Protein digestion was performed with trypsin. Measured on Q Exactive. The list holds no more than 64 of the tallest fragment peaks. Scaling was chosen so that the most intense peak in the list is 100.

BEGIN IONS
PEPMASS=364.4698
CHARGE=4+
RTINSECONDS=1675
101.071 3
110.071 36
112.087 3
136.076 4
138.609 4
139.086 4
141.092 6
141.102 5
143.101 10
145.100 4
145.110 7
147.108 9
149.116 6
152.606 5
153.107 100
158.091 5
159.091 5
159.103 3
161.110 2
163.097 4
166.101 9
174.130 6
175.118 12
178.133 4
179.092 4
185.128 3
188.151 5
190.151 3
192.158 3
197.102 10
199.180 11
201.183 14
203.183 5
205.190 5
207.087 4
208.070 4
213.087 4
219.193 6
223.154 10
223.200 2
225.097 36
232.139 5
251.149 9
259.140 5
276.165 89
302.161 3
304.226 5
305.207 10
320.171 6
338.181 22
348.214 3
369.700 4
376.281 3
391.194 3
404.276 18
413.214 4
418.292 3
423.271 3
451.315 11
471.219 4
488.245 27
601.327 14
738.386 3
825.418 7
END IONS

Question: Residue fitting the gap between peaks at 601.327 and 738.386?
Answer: Observed 137.059, residue mass 137.059, matched to histidine (H).

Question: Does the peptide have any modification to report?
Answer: Yes (an iTRAQ 8-plex tag on the N-terminus).

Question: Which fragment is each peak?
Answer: 276.165 -> y2, 110.071 -> Imm-H, 488.245 -> y4, 338.181 -> internal ISH, 404.276 -> b1, 601.327 -> y5, 175.118 -> y1, 825.418 -> y7, 320.171 -> internal ISH-H2O, 158.091 -> y1-NH3, 259.140 -> y2-NH3, 369.700 -> y6 2+, 471.219 -> y4-NH3, 413.214 -> y7 2+, 738.386 -> y6, 376.281 -> a1, 112.087 -> Imm-R-NH3, 391.194 -> y3

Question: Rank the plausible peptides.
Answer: {"[iTRAQ8plex]-VLISHLPDTR": "secure, 99%"}

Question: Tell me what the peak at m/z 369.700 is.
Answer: m/z 369.700 is y6 2+: the last 6 residues (HLPDTR), charge 2+.

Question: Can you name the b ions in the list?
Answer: b1.